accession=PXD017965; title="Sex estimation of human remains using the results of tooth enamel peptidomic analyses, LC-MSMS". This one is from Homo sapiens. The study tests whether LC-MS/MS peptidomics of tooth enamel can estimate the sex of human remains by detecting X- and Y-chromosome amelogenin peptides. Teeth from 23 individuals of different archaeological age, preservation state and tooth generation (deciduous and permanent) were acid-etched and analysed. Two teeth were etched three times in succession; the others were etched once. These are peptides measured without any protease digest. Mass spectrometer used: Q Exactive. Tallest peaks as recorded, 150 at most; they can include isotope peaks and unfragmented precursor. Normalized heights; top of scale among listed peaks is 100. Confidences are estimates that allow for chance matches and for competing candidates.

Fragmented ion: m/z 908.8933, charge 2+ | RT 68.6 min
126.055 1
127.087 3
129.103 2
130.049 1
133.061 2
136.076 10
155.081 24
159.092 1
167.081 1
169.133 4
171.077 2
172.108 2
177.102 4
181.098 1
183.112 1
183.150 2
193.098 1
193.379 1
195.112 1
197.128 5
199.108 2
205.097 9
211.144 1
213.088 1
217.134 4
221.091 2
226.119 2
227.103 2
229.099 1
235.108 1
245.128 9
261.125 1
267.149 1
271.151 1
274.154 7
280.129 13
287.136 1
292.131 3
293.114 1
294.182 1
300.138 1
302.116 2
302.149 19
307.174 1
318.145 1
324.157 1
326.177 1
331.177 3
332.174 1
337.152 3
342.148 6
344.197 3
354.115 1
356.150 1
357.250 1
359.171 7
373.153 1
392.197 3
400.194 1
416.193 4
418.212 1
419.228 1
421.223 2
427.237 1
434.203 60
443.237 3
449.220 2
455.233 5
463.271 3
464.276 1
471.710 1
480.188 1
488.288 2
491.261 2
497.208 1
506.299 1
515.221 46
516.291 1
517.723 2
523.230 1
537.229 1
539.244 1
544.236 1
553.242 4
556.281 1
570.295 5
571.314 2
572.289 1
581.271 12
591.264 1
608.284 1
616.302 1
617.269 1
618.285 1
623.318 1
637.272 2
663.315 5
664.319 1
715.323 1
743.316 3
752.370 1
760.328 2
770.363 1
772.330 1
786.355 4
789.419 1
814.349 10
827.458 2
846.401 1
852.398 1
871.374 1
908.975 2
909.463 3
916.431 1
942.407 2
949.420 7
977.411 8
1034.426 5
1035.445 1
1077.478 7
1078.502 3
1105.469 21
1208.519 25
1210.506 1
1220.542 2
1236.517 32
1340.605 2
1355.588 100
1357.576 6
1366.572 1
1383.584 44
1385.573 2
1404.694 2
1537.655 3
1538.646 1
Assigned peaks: 133.061 y2+; 280.129 y3+; 337.152 y4+; 434.203 y5+; 581.271 y6+; 271.151 b3+; 400.194 b4+; 515.221 b5+; 743.316 b7+; 814.349 b8+; 977.411 b9+; 1034.426 b10+; 517.723 b10++; 1105.469 b11+; 553.242 b11++; 1236.517 b12+; 1383.584 b13+; 1537.655 b15+; 871.374 b17++; 497.208 b5-H2O+; 544.236 b11-H2O++; 1366.572 b13-NH3+; 760.328 b15-H2O++; 715.323 a7+; 786.355 a8+; 949.420 a9+; 1077.478 a11+; 1208.519 a12+; 1355.588 a13+; 127.087 PG-CO internal; 155.081 PG internal; 177.102 GF-CO internal; 193.098 YG-CO internal; 205.097 GF internal; 213.088 DP internal; 217.134 FP-CO internal; 221.091 YG internal; 229.099 PM internal; 235.108 AY internal; 245.128 FP internal; 292.131 AYG internal; 300.138 PMA internal; 302.149 FPG internal; 359.171 PGFG internal; 449.220 FPGF internal; 136.076 Imm-Y; 1538.646 b15+ M+1
Best hit: GGREDPMAYGAMFPGFGG
Confidence: firm
Mods: none | Formula: C80H113N21O24S2 | Bond coverage: 14 of 17 | Source protein: Ameloblastin (AMBN, Q9NP70) | Observed mass: 1815.772 Da | Order taken from the database: G1-R3, P6-M7